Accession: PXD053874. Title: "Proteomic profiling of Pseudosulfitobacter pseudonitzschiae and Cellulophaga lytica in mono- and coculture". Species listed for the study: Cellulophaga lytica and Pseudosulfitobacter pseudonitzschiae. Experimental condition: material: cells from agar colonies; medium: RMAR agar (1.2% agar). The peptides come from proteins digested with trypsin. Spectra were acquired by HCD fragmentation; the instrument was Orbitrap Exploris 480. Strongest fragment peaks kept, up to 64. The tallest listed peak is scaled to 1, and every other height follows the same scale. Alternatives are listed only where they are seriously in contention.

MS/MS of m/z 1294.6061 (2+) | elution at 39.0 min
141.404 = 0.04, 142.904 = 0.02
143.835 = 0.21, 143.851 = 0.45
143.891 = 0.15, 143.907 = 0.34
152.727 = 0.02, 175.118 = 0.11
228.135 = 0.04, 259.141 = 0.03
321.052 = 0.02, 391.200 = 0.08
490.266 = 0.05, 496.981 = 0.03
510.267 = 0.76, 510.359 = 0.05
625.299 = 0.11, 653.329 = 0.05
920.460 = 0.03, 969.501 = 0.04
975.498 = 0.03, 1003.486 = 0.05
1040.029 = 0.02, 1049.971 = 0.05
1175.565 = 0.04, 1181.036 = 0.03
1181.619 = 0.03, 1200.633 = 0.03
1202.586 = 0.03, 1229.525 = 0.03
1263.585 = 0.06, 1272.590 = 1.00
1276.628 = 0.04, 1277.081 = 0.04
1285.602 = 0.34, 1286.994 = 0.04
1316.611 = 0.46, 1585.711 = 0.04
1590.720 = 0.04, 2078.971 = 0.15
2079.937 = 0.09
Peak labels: none
Best hit: unidentified